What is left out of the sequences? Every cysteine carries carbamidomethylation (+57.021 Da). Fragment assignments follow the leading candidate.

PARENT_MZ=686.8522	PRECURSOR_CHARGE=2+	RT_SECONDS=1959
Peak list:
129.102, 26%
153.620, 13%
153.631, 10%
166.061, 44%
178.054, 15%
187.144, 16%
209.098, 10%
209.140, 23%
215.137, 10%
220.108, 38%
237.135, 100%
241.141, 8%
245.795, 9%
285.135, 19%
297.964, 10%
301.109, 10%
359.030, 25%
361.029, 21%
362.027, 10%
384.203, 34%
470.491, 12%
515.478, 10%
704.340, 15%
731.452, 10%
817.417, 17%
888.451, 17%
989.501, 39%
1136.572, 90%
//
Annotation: 817.417 -> y7; 888.451 -> y8; 989.501 -> y9; 1136.572 -> y10; 237.135 -> b2; 384.203 -> b3; 209.140 -> a2; 285.135 -> int HF
Top candidate: VHFTAIQSNEAR
Estimated probability: 90%
Competing matches: -
Mods: none | Molecular formula: C59H93N19O19 | Calculated monoisotopic mass: 1371.6895 Da | Cleavages seen: 4 of 11 | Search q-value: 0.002 | Precursor neutral mass: 1371.690 Da | Peptide ends: one end was not made by the enzyme | Residues the ladder does not order: V1-H2, I6-R12

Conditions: Experimental condition: organism: Clostridium kluyveri-dominated enrichment culture; material: cell pellet; medium: mineral medium. Enzymatic digestion was performed using trypsin. Precursors were fragmented using HCD; instrument: Q Exactive.